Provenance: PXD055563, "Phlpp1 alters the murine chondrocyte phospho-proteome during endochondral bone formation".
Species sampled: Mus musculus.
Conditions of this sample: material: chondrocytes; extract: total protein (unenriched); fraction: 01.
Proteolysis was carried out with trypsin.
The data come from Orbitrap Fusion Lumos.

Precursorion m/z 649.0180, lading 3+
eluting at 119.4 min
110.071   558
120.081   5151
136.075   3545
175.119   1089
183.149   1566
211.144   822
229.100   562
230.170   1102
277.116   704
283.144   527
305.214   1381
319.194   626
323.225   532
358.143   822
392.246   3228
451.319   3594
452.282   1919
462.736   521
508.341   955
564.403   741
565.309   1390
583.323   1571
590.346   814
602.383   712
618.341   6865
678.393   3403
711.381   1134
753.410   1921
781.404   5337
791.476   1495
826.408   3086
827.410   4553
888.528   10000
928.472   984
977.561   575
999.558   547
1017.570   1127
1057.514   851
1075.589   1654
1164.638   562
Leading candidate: (tmtpro)-SPEYFEPILNYLR (confidence 99%)
Modified residues: a TMTpro tag on the N-terminus
Calculated monoisotopic mass: 1944.0318 Da
Share of listed intensity explained: 67%
Source protein: BTB/POZ domain-containing protein KCTD9 (Kctd9, Q80UN1)
Location: 141-153
Organism: Mus musculus
Order not fixed by the main ion series: P2-E3, N10-L12
Fragment ions:
110.071   558 unassigned
120.081   5151 imm(F)
136.075   3545 imm(Y)
175.119   1089 y1
183.149   1566 internal PI-CO
211.144   822 internal PI
229.100   562 unassigned
230.170   1102 unassigned
277.116   704 internal FE
283.144   527 unassigned
305.214   1381 intact tag
319.194   626 unassigned
323.225   532 unassigned
358.143   822 unassigned
392.246   3228 b1
451.319   3594 unassigned
452.282   1919 unassigned
462.736   521 unassigned
508.341   955 unassigned
564.403   741 unassigned
565.309   1390 y4
583.323   1571 unassigned
590.346   814 a3
602.383   712 unassigned
618.341   6865 b3
678.393   3403 y5
711.381   1134 unassigned
753.410   1921 a4
781.404   5337 b4
791.476   1495 y6
826.408   3086 unassigned
827.410   4553 unassigned
888.528   10000 y7
928.472   984 b5
977.561   575 unassigned
999.558   547 y8-H2O
1017.570   1127 y8
1057.514   851 b6
1075.589   1654 unassigned
1164.638   562 y9